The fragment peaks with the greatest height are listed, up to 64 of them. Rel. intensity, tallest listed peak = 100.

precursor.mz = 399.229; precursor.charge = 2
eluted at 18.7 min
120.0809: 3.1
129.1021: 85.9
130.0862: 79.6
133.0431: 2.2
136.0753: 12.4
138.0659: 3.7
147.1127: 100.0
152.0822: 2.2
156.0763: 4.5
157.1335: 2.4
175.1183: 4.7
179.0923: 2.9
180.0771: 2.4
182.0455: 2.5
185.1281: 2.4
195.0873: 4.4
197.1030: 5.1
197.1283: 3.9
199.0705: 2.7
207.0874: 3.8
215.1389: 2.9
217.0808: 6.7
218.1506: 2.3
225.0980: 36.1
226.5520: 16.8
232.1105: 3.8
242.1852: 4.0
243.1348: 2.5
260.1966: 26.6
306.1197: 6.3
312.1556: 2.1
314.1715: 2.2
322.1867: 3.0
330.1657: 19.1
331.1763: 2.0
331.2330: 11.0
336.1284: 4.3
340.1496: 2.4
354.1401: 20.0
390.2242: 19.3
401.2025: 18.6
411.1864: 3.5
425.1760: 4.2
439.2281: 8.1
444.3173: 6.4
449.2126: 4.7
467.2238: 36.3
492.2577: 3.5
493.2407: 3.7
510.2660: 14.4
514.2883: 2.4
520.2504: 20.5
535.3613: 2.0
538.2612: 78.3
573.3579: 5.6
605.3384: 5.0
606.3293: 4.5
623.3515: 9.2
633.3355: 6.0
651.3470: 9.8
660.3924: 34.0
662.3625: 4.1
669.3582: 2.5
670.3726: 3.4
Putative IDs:
#1 HSELALK, 99%
Elemental formula: C35H60N10O11
Theoretical neutral mass: 796.4443 Da
Bond coverage: 6 of 6
Organism: Fervidobacterium pennivorans
Measured neutral mass: 796.443 Da
Residues the ladder does not order: none
Interpreted peaks:
120.0809: 3.1 "unknown"
129.1021: 85.9 "y1-H2O"
130.0862: 79.6 "y1-NH3"
133.0431: 2.2 "unknown"
136.0753: 12.4 "unknown"
138.0659: 3.7 "unknown"
147.1127: 100.0 "y1"
152.0822: 2.2 "unknown"
156.0763: 4.5 "unknown"
157.1335: 2.4 "internal-LA-CO"
175.1183: 4.7 "unknown"
179.0923: 2.9 "unknown"
180.0771: 2.4 "unknown"
182.0455: 2.5 "unknown"
185.1281: 2.4 "internal-LA"
195.0873: 4.4 "unknown"
197.1030: 5.1 "a2"
197.1283: 3.9 "unknown"
199.0705: 2.7 "internal-SE-H2O"
207.0874: 3.8 "b2-H2O"
215.1389: 2.9 "internal-EL-CO"
217.0808: 6.7 "internal-SE"
218.1506: 2.3 "unknown"
225.0980: 36.1 "b2"
226.5520: 16.8 "unknown"
232.1105: 3.8 "unknown"
242.1852: 4.0 "y2-H2O"
243.1348: 2.5 "internal-EL"
260.1966: 26.6 "y2"
306.1197: 6.3 "unknown"
312.1556: 2.1 "internal-SEL-H2O"
314.1715: 2.2 "internal-ELA"
322.1867: 3.0 "y6-NH3 2+"
330.1657: 19.1 "internal-SEL"
331.1763: 2.0 "unknown"
331.2330: 11.0 "y3"
336.1284: 4.3 "b3-H2O"
340.1496: 2.4 "unknown"
354.1401: 20.0 "b3"
390.2242: 19.3 "precursor-H2O 2+"
401.2025: 18.6 "internal-SELA"
411.1864: 3.5 "unknown"
425.1760: 4.2 "unknown"
439.2281: 8.1 "a4"
444.3173: 6.4 "y4"
449.2126: 4.7 "b4-H2O"
467.2238: 36.3 "b4"
492.2577: 3.5 "unknown"
493.2407: 3.7 "unknown"
510.2660: 14.4 "a5"
514.2883: 2.4 "unknown"
520.2504: 20.5 "b5-H2O"
535.3613: 2.0 "unknown"
538.2612: 78.3 "b5"
573.3579: 5.6 "y5"
605.3384: 5.0 "unknown"
606.3293: 4.5 "unknown"
623.3515: 9.2 "a6"
633.3355: 6.0 "b6-H2O"
651.3470: 9.8 "b6"
660.3924: 34.0 "y6"
662.3625: 4.1 "unknown"
669.3582: 2.5 "unknown"
670.3726: 3.4 "unknown"

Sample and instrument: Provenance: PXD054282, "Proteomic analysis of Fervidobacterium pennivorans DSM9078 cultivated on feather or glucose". Derived from Fervidobacterium pennivorans DSM 9078. Recorded for this sample: strain: DSM 9078; genome: CP003260. Peptides were generated by digestion with trypsin. Data were collected on Orbitrap Exploris 480.